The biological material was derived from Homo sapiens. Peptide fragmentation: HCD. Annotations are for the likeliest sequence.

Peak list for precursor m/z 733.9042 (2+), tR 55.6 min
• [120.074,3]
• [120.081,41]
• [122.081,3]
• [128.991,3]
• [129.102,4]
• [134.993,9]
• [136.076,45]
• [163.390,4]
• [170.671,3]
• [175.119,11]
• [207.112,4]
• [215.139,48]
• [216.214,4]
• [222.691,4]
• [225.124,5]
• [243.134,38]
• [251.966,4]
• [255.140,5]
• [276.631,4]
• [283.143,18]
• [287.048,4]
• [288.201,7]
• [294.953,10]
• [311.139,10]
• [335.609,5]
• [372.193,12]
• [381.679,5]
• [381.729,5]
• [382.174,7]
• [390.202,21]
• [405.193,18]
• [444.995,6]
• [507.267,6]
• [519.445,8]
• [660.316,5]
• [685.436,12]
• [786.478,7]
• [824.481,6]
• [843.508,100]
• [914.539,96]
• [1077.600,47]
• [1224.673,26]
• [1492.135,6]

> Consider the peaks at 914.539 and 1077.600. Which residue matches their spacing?
With a residue mass of 163.063, tyrosine (Y) matches the gap of 163.061.

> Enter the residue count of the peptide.
A total of 13 residues.

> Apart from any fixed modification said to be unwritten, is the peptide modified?
No reportable modification.

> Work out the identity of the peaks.
175.12 is y1, 288.20 is y2, 685.44 is y6, 786.48 is y7, 843.51 is y8, 914.54 is y9, 1077.60 is y10, 1224.67 is y11, 243.13 is b2, 390.20 is b3, 225.12 is b2-H2O, 372.19 is b3-H2O, 215.14 is a2, 283.14 is int. FY-CO, 311.14 is int. FY, 382.17 is int. FYA, 120.08 is imm(F), 136.08 is imm(Y)

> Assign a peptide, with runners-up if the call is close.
{"EIFYAGTGNLLLR": 0.99}

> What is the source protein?
Coatomer subunit alpha (COPA, P53621), residues 455 to 467.

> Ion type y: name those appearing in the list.
y1, y2, y6, y7, y8, y9, y10 and y11.

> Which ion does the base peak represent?
Peak m/z 843.508 -> y8: the last 8 residues (GTGNLLLR), charge 1+.

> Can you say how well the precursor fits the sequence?
Compared with the calculated m/z (733.9037), the error amounts to +0.6 ppm.